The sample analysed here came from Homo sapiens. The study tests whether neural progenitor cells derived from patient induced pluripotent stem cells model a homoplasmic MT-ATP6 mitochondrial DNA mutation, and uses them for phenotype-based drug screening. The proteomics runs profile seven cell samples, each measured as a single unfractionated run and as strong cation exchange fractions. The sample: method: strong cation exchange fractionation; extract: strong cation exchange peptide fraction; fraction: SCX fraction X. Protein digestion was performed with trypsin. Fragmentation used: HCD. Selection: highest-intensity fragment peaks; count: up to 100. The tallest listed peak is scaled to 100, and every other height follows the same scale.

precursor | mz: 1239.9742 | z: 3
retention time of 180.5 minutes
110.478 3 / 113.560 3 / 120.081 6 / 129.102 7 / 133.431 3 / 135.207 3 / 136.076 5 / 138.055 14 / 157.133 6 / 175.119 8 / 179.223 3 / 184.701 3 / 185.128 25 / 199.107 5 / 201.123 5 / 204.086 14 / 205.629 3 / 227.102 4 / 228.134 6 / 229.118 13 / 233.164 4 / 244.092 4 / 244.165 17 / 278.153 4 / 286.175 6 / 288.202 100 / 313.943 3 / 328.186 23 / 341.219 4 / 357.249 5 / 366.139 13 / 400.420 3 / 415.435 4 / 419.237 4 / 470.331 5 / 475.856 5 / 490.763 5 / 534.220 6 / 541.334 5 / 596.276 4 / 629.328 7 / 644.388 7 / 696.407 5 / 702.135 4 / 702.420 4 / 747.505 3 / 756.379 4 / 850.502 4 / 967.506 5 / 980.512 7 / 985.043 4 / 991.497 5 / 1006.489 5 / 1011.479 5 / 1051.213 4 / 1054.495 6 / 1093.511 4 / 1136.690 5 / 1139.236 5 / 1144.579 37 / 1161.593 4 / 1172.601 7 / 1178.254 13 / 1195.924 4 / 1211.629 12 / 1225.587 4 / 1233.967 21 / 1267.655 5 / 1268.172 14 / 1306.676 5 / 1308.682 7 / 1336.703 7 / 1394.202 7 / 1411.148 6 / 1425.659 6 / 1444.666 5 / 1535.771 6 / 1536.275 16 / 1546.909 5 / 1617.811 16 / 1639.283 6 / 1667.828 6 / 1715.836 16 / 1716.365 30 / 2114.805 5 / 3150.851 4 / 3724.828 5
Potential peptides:
1. LATPTYGDLNHLVSATMSGVTTSLRFPGQLNADLR with an M+1 precursor (prob. 0.40)
2. LATPTYGDLNHLVSATMSGVTTSLRFPGQ(+0.98)LNADLR (prob. 0.10)
3. LATPTYGDLNHLVSATMSGVTTSLRFPGQLN(+0.98)ADLR (prob. 0.10)
Neutral mass: 3716.901 Da (M+1 peak)
Ions assigned for the leading candidate: 175.119 [y(1)]; 288.202 [y(2)]; 1161.593 [y(22)++]; 1267.655 [y(24)++]; 1535.771 [y(29)++]; 1667.828 [y(31)++]; 1716.365 [y(32)++]; 1144.579 [y(32)+++]; 1178.254 [y(33)+++]; 185.128 [b(2)]; 286.175 [b(3)]; 629.328 [b(6)-H2O]; 1006.489 [b(20)-NH3++]; 157.133 [a(2)]; 1233.967 [prec-NH3+++]; 534.220 [internal-PTYGD]; 120.081 [immonium F]; 136.076 [immonium Y]; 1536.275 [y(29)++ isotope]